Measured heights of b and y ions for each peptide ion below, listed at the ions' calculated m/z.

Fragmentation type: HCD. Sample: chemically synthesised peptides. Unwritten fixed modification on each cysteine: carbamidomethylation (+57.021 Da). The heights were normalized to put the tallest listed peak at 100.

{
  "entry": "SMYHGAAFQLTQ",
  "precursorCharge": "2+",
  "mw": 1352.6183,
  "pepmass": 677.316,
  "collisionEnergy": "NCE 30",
  "peak_list": [[147.0764, 100, "y1"], [219.0798, 3, "b2"], [248.1241, 65, "y2"], [361.2082, 4, "y3"], [433.1867, 3, "b8 2+"], [489.2667, 1, "y4"], [497.2160, 12, "b9 2+"], [519.2020, 10, "b4"], [553.7581, 2, "b10 2+"], [576.2235, 5, "b5"], [647.2606, 17, "b6"], [718.2977, 25, "b7"], [865.3661, 22, "b8"], [993.4247, 42, "b9"], [1106.5088, 18, "b10"], [1207.5564, 6, "b11"]]
}

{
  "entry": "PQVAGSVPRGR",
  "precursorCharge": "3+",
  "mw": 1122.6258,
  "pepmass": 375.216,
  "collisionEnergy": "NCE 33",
  "peak_list": [[175.1190, 9, "y1"], [226.1186, 41, "b2"], [232.1404, 8, "y2"], [243.1508, 10, "y4 2+"], [292.6850, 5, "y5 2+"], [325.1870, 4, "b3"], [336.2010, 5, "y6 2+"], [364.7117, 25, "y7 2+"], [396.2242, 2, "b4"], [400.2303, 82, "y8 2+"], [449.7645, 100, "y9 2+"], [485.2943, 17, "y4"], [513.7938, 49, "y10 2+"], [584.3627, 3, "y5"], [671.3947, 3, "y6"], [728.4162, 15, "y7"], [799.4533, 23, "y8"], [898.5217, 2, "y9"]]
}

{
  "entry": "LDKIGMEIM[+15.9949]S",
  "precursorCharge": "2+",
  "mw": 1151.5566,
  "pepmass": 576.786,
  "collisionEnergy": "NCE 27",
  "peak_list": [[106.0499, 45, "y1"], [229.1183, 35, "b2"], [253.0853, 99, "y2"], [357.2133, 29, "b3"], [366.1693, 22, "y3"], [450.7466, 12, "b8 2+"], [470.2973, 49, "b4"], [524.2643, 38, "b9 2+"], [527.3188, 13, "b5"], [658.3593, 29, "b6"], [683.2739, 11, "y6"], [787.4019, 56, "b7"], [796.3579, 18, "y7"], [900.4859, 100, "b8"], [924.4529, 50, "y8"], [1039.4799, 41, "y9"], [1047.5214, 19, "b9"]]
}

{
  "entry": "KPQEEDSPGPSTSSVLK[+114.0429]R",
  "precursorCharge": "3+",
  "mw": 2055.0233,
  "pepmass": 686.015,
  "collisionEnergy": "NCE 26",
  "peak_list": [[175.1190, 10, "y1"], [226.1550, 5, "b2"], [315.2083, 3, "y4 2+"], [354.2136, 4, "b3"], [358.7243, 3, "y5 2+"], [402.2403, 8, "y6 2+"], [417.2568, 18, "y2"], [452.7642, 10, "y7 2+"], [456.2089, 4, "b8 2+"], [483.2562, 3, "b4"], [484.7196, 11, "b9 2+"], [530.3409, 42, "y3"], [533.2460, 11, "b10 2+"], [544.8066, 70, "y9 2+"], [573.3173, 4, "y10 2+"], [576.7620, 18, "b11 2+"], [612.2988, 4, "b5"], [621.8437, 72, "y11 2+"], [627.2858, 8, "b12 2+"], [629.4093, 28, "y4"], [665.3597, 12, "y12 2+"], [670.8019, 9, "b13 2+"], [714.3179, 4, "b14 2+"], [716.4413, 60, "y5"], [727.3257, 16, "b6"], [763.8521, 4, "b15 2+"], [803.4734, 69, "y6"], [814.3577, 87, "b7"], [904.5211, 39, "y7"], [941.4631, 5, "b17 2+"], [964.4714, 5, "y17 2+"], [968.4319, 100, "b9"], [991.5531, 27, "y8"], [1088.6058, 15, "y9"], [1145.6273, 18, "y10"], [1152.5167, 8, "b11"], [1253.5645, 4, "b12"]]
}

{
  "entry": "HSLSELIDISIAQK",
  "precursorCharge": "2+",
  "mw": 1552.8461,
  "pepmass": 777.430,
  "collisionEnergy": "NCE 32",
  "peak_list": [[147.1128, 33, "y1"], [225.0982, 100, "b2"], [275.1714, 23, "y2"], [338.1823, 21, "b3"], [346.2085, 56, "y3"], [390.7162, 5, "b7 2+"], [425.2143, 7, "b4"], [448.2296, 3, "b8 2+"], [459.2926, 16, "y4"], [504.7717, 3, "b9 2+"], [546.3246, 39, "y5"], [548.2877, 11, "b10 2+"], [554.2569, 20, "b5"], [659.4086, 25, "y6"], [667.3409, 35, "b6"], [774.4356, 27, "y7"], [780.4250, 29, "b7"], [887.5197, 19, "y8"], [895.4520, 51, "b8"], [1000.6037, 18, "y9"], [1008.5360, 17, "b9"], [1095.5681, 22, "b10"], [1129.6464, 9, "y10"], [1208.6521, 4, "b11"], [1216.6783, 29, "y11"], [1279.6892, 13, "b12"], [1329.7625, 29, "y12"], [1407.7478, 4, "b13"], [1416.7944, 26, "y13"]]
}

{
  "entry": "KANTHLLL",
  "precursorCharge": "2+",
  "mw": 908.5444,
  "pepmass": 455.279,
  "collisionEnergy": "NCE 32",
  "peak_list": [[132.1019, 6, "y1"], [200.1394, 1, "b2"], [245.1860, 24, "y2"], [276.6481, 36, "b5 2+"], [314.1823, 2, "b3"], [333.1901, 40, "b6 2+"], [389.7321, 11, "b7 2+"], [415.2299, 3, "b4"], [495.3289, 3, "y4"], [552.2889, 100, "b5"], [665.3729, 45, "b6"], [710.4196, 2, "y6"], [778.4570, 3, "b7"], [781.4567, 5, "y7"]]
}

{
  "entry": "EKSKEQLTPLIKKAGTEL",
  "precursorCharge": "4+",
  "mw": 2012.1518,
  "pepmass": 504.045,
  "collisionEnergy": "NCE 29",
  "peak_list": [[132.1019, 100, "y1"], [362.1922, 6, "y3"], [373.7240, 12, "y7 2+"], [430.2660, 12, "y8 2+"], [472.7560, 18, "b8 2+"], [521.2824, 12, "b9 2+"], [535.3344, 29, "y10 2+"], [557.0013, 6, "y15 3+"], [577.8244, 18, "b10 2+"], [585.8583, 24, "y11 2+"], [586.0120, 71, "y16 3+"], [618.3457, 18, "y6"], [628.0263, 18, "b17 3+"], [628.7103, 24, "y17 3+"], [634.3665, 6, "b11 2+"], [642.4003, 12, "y12 2+"], [698.4139, 6, "b12 2+"], [706.4296, 6, "y13 2+"], [746.4407, 35, "y7"], [770.9509, 6, "y14 2+"], [859.5247, 12, "y8"]]
}

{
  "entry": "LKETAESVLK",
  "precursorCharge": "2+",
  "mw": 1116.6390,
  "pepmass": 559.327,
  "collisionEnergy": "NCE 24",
  "peak_list": [[147.1128, 7, "y1"], [242.1863, 38, "b2"], [260.1969, 5, "y2"], [359.2653, 1, "y3"], [371.2289, 13, "b3"], [446.2973, 5, "y4"], [472.2766, 3, "b4"], [502.7848, 45, "y9 2+"], [543.3137, 2, "b5"], [575.3399, 5, "y5"], [646.3770, 8, "y6"], [672.3563, 3, "b6"], [747.4247, 26, "y7"], [858.4567, 10, "b8"], [876.4673, 100, "y8"], [971.5408, 6, "b9"], [1004.5623, 2, "y9"]]
}

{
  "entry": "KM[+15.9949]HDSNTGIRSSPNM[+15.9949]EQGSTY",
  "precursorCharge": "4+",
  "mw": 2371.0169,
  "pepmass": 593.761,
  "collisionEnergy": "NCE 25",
  "peak_list": [[182.0812, 88, "y1"], [283.1288, 57, "y2"], [308.1314, 3, "b5 2+"], [365.1529, 1, "b6 2+"], [370.1609, 3, "y3"], [415.6767, 5, "b7 2+"], [500.7295, 3, "b9 2+"], [514.5757, 8, "b14 3+"], [563.5875, 25, "b15 3+"], [578.7800, 4, "b10 2+"], [606.6017, 33, "b16 3+"], [649.2879, 43, "b17 3+"], [665.8121, 16, "b12 2+"], [668.2950, 100, "b18 3+"], [697.3057, 21, "b19 3+"], [714.3384, 3, "b13 2+"], [730.9883, 5, "b20 3+"], [771.3599, 20, "b14 2+"], [771.8463, 16, "y14 2+"], [844.8776, 21, "b15 2+"], [909.3989, 27, "b16 2+"], [973.4282, 7, "b17 2+"], [1001.9389, 9, "b18 2+"]]
}